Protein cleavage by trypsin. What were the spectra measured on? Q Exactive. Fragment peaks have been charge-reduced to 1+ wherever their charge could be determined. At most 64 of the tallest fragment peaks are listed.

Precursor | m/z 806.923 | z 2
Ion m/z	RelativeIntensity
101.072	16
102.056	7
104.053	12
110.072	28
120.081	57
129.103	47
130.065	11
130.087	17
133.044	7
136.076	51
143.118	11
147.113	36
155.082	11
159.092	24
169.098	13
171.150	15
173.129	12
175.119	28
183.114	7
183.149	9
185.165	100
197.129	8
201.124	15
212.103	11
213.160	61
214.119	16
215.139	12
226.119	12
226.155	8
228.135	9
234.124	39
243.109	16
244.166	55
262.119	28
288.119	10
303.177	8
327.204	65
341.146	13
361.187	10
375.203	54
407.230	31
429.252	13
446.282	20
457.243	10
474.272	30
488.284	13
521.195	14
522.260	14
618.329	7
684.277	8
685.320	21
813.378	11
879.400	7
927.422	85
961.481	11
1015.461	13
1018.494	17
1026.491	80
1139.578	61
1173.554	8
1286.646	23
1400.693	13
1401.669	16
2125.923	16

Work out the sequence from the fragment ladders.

Charge 2+ and m/z 806.923 put the neutral mass of the precursor at 1611.831 Da.

y series read C-terminus first; origin at water plus a proton (19.018):
y1 147.113: +128.095 = K
y2 244.166: +97.053 = P
y3 407.230: +163.064 = Y
y4 522.260: +115.030 = D
y5 685.320: +163.060 = Y
y6 813.378: +128.058 = Q
y7 927.422: +114.044 = N
y8 1026.491: +99.069 = V
y9 1139.578: +113.087 = L/I
y10 1286.646: +147.068 = F
y11 1400.693: +114.047 = N
From the last y ion to the whole peptide (MH+): 212.15 = a mass that would fit L/I + V

b ions: N-terminus first, starting mass one proton (1.007):
b2 213.160: +212.153 = a mass that would fit L/I + V
b3 327.204: +114.044 = N
b4 474.272: +147.068 = F

That gives [gap 212.153]NFLVNQYDYPK; these steps do not settle the rest. L is written for L/I.

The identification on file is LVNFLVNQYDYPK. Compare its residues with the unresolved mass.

212.153 Da is LV, whose residues add up to 212.152.
The whole peptide comes to 1611.830 Da, against 1611.831 measured.

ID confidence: high
Annotated peaks:
- y1, 147.113
- y2, 244.166
- y3, 407.230
- y4, 522.260
- y5, 685.320
- y6, 813.378
- y7, 927.422
- y8, 1026.491
- y9, 1139.578
- y10, 1286.646
- y11, 1400.693
- b2, 213.160
- b3, 327.204
- b4, 474.272
- y1-H2O, 129.103
- y1-NH3, 130.087
- y2-H2O, 226.155
- b4-NH3, 457.243
- a2, 185.165
- internal VN, 214.119
- internal NF-CO, 234.124
- internal NQ, 243.109
- internal NF, 262.119
- internal VNF, 361.187
- internal NFL, 375.203
- Imm-Q, 101.072
- Imm-F, 120.081
- Imm-Y, 136.076